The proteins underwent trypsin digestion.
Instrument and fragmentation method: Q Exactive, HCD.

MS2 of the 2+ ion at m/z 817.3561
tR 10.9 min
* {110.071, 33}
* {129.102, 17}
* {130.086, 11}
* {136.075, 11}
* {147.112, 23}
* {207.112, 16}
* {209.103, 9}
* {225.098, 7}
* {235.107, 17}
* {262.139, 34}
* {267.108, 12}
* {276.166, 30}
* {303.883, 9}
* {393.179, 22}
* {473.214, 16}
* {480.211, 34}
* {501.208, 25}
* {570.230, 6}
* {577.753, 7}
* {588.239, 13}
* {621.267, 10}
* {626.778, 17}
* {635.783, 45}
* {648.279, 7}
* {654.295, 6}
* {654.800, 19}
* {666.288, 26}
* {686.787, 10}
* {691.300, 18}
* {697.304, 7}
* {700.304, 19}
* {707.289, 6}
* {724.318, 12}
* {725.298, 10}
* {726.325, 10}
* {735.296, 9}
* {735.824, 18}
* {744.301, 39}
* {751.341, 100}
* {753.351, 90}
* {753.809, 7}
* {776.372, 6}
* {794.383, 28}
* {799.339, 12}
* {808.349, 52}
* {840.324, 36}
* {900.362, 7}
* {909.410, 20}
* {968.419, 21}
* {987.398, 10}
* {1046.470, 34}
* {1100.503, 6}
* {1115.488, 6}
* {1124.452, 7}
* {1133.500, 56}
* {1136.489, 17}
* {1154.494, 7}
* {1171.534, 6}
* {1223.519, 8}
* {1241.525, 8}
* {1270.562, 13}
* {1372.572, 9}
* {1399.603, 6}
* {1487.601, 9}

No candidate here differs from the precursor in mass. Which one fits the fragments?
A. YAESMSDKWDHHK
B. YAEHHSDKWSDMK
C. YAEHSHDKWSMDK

Answer: C
Series b and y, matched ions: 9 for A, 23 for B and 28 for C.

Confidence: confident
Marked peaks: y1 +K = 147.112; y2 +D = 262.139; y3 +M = 393.179; y4 +S = 480.211; y5 +W = 666.288; y6 +K = 794.383; y7 +D = 909.410; y8 +H = 1046.470; y9 +S = 1133.500; y10 +H = 1270.562; y10²⁺ = 635.783; y11 +E = 1399.603; y11²⁺ = 700.304; y12²⁺ +A = 735.824; b2 +YA = 235.107; b4 +EH = 501.208; b5 +S = 588.239; b6 +H = 725.298; b7 +D = 840.324; b8 +K = 968.419; b9 +W = 1154.494; b9²⁺ = 577.753; b10 +S = 1241.525; b10²⁺ = 621.267; b11 +M = 1372.572; b11²⁺ = 686.787; b12 +D = 1487.601; b12²⁺ = 744.301; y1-H2O = 129.102; y1-NH3 = 130.086; y5-H2O = 648.279; y6-H2O = 776.372; y9-H2O = 1115.488; y10-H2O²⁺ = 626.778; y11-H2O²⁺ = 691.300; b5-H2O = 570.230; b6-H2O = 707.289; b9-H2O = 1136.489; b10-H2O = 1223.519; b12-H2O²⁺ = 735.296; a2 = 207.112; a4 = 473.214; a6 = 697.304; prec-H2O²⁺ = 808.349; int HS = 225.098; int EH = 267.108; immonium H = 110.071; immonium Y = 136.075